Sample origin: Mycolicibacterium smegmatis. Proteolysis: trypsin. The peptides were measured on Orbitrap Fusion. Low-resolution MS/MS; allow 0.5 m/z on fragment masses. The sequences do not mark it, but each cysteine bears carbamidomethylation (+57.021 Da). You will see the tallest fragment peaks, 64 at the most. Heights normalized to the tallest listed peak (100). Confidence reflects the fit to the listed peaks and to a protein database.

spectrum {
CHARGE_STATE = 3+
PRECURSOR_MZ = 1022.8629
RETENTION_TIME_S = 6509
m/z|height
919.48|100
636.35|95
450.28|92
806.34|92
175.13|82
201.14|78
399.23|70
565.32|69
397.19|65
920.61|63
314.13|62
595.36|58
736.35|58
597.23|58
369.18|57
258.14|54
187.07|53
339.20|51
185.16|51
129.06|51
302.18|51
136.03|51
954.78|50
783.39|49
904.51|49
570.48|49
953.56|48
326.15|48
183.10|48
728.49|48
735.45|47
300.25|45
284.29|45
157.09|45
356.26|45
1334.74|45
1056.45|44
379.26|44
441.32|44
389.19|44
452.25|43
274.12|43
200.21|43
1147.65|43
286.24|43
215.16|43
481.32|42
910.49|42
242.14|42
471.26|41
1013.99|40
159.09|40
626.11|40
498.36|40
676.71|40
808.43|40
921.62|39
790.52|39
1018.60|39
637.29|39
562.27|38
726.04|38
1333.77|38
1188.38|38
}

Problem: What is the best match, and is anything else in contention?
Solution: {"QLQQVGVEAIGVDDPALDAEVIAVADAGFR": "99%"}

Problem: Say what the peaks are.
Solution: y1-H2O = 157.09, y1 = 175.13, b2 = 242.14, y3 = 379.26, y4 = 450.28, b4 = 498.36, y5 = 565.32, y6 = 636.35, y6 13C = 637.29, y7 = 735.45, y8 = 806.34, y9 = 919.48, y9 13C = 920.61, b9 = 953.56, y10 = 1018.60, y11 = 1147.65, y13 = 1333.77